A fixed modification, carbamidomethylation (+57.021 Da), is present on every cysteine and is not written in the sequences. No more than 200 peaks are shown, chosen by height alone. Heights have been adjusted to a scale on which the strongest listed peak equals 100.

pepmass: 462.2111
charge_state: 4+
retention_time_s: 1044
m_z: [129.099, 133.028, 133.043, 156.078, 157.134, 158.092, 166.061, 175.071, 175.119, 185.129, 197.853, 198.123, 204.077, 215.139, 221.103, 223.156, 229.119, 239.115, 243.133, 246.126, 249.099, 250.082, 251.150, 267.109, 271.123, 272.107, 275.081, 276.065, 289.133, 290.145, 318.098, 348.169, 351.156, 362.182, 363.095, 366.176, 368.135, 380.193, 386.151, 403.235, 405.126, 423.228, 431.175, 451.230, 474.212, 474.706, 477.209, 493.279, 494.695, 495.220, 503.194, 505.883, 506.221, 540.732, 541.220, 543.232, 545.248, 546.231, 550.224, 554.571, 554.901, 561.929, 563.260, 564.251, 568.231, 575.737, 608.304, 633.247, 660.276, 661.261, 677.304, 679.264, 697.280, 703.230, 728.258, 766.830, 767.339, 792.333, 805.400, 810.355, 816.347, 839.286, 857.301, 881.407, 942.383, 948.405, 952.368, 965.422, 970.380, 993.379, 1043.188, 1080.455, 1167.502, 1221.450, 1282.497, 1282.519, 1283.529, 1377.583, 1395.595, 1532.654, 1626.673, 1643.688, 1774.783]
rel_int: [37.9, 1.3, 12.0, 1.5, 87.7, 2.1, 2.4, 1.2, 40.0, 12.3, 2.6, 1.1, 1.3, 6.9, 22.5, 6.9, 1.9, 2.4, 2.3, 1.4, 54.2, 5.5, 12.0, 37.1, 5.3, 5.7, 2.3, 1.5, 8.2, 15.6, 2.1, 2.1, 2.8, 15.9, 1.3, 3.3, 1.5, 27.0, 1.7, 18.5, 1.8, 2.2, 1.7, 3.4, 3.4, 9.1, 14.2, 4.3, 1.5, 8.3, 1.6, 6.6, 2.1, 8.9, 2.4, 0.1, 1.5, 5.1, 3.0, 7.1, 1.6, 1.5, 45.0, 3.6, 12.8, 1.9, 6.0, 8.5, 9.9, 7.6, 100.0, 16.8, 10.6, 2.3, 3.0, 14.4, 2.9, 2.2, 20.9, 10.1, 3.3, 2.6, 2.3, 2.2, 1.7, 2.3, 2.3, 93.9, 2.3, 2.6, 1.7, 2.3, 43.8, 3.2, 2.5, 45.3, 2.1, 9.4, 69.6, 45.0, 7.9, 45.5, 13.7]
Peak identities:
  677.30 y5
  965.42 y7
  157.13 a2
  1395.60 y11
  249.10 internal EH-H2O
  1643.69 y13-H2O
  1282.52 y10
  563.26 y4
  1532.65 y12
  175.12 y1
  267.11 internal EH
  380.19 internal LEH
  805.40 y6
  403.24 y3
  362.18 internal LEH-H2O
  290.15 y2
  766.83 y12²⁺
  1774.78 y14
  185.13 b2
  251.15 internal HL
  133.04 imm(C(cam))
  660.28 y5-NH3
  1377.58 y11-H2O
  474.71 y7-NH3²⁺
  540.73 y8²⁺
  633.25 y10-NH3²⁺
  495.22 internal EHLD
  289.13 internal CK
  554.57 y13³⁺
  223.16 internal HL-CO
  215.14 internal LE-CO
  546.23 y4-NH3
  493.28 internal LEHL
  451.23 b4
  474.21 y7-H2O²⁺
  366.18 internal HLD
  239.12 internal EH-CO
  948.41 y7-NH3
  1080.46 y8
  243.13 internal LE
  275.08 internal NC
  881.41 b8
  1283.53 y10+i
  158.09 y1-NH3
  575.74 y9-NH3²⁺
  229.12 internal LD
  431.18 internal LDSD
  503.19 internal NCLD
  554.90 y13³⁺+i
  545.25 y4-H2O
  276.07 internal DC
  363.10 internal SDC
Leading candidate: ALEHLDSDCKNCLDR
Est. probability: 99%
Next best: none
Chemical formula: C73H120N24O28S2
Matched intensity: 77%
Bond coverage: 13 of 14
Protein match: NMDA receptor-regulated protein 1 (SMACR_03026, A0A8S8ZTY5)
Position in protein: 206-220
Taxon: Sordaria macrospora
Residues the ladder does not order: D6-S7

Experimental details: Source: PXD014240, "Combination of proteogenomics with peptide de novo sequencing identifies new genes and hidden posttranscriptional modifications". The specimen is from Sordaria macrospora. Experimental condition: strain: R19027 (wild type); genotype: wild type; genome: PRJNA391581; material: mycelium; time: 7 days; medium: BMM liquid medium; method: trypsin digestion, pH 8. The enzyme used for digestion was trypsin.